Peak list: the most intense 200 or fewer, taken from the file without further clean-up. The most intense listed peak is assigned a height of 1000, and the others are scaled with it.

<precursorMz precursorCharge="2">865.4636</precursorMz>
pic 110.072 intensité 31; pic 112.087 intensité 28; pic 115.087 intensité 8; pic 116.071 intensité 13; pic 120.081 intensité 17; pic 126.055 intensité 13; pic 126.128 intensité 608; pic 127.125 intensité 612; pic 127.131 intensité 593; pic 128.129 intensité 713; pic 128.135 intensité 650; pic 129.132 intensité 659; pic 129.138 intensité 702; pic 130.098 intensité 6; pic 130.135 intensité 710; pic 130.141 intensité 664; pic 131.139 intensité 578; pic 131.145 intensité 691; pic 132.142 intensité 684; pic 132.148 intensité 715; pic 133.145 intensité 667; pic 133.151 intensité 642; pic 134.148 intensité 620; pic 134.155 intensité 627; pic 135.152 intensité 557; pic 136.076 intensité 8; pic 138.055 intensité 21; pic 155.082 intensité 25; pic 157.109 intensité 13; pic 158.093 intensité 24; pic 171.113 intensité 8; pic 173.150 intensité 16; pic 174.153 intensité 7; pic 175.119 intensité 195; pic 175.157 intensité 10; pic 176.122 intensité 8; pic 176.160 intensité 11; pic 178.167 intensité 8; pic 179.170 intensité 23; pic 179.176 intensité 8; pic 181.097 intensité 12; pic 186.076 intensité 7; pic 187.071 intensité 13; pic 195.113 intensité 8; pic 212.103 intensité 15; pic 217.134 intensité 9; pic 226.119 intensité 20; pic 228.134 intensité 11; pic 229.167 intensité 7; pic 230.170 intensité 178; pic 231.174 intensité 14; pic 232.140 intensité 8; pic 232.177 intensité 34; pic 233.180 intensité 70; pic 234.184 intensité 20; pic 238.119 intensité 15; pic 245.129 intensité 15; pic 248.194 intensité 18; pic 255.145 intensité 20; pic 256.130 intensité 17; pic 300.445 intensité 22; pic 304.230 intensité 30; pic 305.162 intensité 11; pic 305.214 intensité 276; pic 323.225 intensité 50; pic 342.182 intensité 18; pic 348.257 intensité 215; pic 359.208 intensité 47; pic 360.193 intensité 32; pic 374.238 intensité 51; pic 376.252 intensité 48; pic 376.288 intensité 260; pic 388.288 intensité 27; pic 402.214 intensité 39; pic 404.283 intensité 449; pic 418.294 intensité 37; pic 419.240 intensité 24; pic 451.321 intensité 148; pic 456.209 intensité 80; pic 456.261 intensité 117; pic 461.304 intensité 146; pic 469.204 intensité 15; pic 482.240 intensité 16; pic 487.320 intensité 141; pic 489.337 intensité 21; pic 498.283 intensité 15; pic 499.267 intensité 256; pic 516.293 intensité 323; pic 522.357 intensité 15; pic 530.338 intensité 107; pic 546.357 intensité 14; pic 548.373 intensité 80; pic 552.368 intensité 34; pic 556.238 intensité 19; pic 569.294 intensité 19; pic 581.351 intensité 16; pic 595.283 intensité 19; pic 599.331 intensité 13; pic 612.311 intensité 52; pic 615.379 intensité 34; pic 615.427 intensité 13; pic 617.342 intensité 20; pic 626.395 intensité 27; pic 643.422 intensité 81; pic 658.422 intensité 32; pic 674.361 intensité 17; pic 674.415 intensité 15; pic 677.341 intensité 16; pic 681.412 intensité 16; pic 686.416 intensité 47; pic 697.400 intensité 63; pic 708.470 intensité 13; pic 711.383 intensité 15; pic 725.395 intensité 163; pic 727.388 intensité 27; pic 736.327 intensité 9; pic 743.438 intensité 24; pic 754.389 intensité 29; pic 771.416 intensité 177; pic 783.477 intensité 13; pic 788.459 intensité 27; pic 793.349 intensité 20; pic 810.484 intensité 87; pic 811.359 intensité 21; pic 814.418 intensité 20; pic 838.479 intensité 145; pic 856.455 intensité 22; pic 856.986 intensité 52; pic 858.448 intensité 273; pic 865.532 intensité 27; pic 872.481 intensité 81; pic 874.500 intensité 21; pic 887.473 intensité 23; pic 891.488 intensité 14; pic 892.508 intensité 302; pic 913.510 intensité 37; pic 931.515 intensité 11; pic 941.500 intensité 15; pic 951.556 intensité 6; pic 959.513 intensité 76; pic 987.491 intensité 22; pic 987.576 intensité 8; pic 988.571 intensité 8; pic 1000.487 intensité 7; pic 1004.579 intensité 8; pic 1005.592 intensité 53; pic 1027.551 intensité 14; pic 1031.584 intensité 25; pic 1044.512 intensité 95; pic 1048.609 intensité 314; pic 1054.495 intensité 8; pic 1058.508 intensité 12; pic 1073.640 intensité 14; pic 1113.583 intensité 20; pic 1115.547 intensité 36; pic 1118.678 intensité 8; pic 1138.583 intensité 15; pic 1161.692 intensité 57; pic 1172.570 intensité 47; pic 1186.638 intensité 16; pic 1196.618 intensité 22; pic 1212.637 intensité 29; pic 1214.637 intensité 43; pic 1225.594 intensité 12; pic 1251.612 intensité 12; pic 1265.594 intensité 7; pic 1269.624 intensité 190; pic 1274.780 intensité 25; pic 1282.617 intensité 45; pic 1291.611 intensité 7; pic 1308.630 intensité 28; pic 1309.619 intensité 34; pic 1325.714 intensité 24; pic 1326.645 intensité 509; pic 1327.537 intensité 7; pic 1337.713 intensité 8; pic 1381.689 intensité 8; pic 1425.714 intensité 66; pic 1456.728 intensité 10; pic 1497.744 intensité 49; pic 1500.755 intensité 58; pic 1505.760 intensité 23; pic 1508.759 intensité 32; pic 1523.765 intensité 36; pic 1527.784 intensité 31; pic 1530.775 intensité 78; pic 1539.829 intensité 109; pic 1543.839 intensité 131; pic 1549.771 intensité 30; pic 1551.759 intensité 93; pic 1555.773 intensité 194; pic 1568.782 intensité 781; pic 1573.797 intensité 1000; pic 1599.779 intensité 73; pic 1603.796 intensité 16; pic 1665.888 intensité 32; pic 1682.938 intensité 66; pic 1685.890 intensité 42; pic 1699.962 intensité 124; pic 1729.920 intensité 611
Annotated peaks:
112.087: immonium R-17
120.081: immonium F
126.128: reporter
127.125: reporter
127.131: reporter
128.129: reporter
128.135: reporter
129.132: reporter
129.138: reporter
130.135: reporter
130.141: reporter
131.139: reporter
131.145: reporter
132.142: reporter
132.148: reporter
133.145: reporter
133.151: reporter
134.148: reporter
134.155: reporter
135.152: reporter
157.109: y1-18
158.093: y1-17
175.119: y1
176.122: y1+i
212.103: int. GPG
226.119: int. PGA
238.119: int. PGT-18
256.130: int. PGT
305.162: y2-17
305.214: tag ion
342.182: int. PPF
376.288: a1
402.214: y3-17
404.283: b1
419.240: y3
461.304: b2
498.283: y4-18
499.267: y4-17
516.293: y4
599.331: y5-18
615.379: b4
617.342: y5
658.422: a5
674.361: y6
686.416: b5
743.438: b6
754.389: y7-17
771.416: y7
856.455: precursor-18^2
858.448: y8
872.481: b7
931.515: a8
941.500: b8-18
959.513: b8
987.491: y9
1044.512: y10
1113.583: b10
1115.547: y11
1172.570: y12
1186.638: a11
1196.618: b11-18
1214.637: b11
1251.612: y13-18
1269.624: y13
1308.630: y14-18
1309.619: y14-17
1326.645: y14
1729.920: precursor
First choice: [TMTpro]-VGPGAGESPGTPPFR
Confidence in the match: 0.99
Competing matches: none in contention
Formula: C71[13C]7H121N19[15N]2O23
Calculated monoisotopic mass: 1728.9120 Da
Mass error: +0.4 ppm
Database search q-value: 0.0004
Source protein: Gem-associated protein 5 (GEMIN5, Q8TEQ6)
Residues: 41-55
Protein's organism: Homo sapiens
Observed mass: 1728.913 Da

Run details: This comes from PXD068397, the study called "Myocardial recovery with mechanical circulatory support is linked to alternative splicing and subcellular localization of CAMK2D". organism=Homo sapiens. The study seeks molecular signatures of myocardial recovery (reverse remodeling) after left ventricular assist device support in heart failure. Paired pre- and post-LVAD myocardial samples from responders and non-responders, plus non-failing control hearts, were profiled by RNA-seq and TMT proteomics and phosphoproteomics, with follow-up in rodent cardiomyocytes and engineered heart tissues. Heart tissue reduced/alkylated (TCEP, chloroacetamide), SP3 Lys-C/trypsin digestion, TiO2 then Fe-NTA phosphopeptide enrichment, TMTpro labelling, high-pH reversed-phase fractionation into 12 fractions, nanoLC C18 on Q Exactive HF-X, DDA top15 HCD. The peptides come from proteins digested with trypsin. Tandem mass spectra were obtained on Q Exactive HF-X. Fragment m/z values are singly charged equivalents where a charge could be assigned, and as recorded otherwise.